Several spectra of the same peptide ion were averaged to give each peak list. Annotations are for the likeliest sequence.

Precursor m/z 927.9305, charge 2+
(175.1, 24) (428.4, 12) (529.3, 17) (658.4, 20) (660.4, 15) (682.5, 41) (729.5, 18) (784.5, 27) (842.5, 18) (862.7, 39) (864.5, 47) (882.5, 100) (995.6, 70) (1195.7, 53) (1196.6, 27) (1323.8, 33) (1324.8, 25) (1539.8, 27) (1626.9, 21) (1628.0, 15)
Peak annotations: 882.5 (y7); 995.6 (y8); 1195.7 (y10); 864.5 (y7-18); 682.5 (y5); 862.7 (y15^2); 1323.8 (y11); 1196.6 (y10 M+1); 1539.8 (y13); 1324.8 (y11 M+1); 175.1 (y1); 1626.9 (y14); 842.5 (b8-18); 1628.0 (y14 M+1); 660.4 (b6)
Interpretation: MPSSEQEALSLSEYQR (99%)
Modified residues: none | Molecular formula: C77H123N21O30S | Share of listed intensity explained: 86% | Bonds covered: 9 of 15

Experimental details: Organism: Zea mays. Which fragmentation method? HCD. MS2 resolution: low (0.5 m/z tolerance).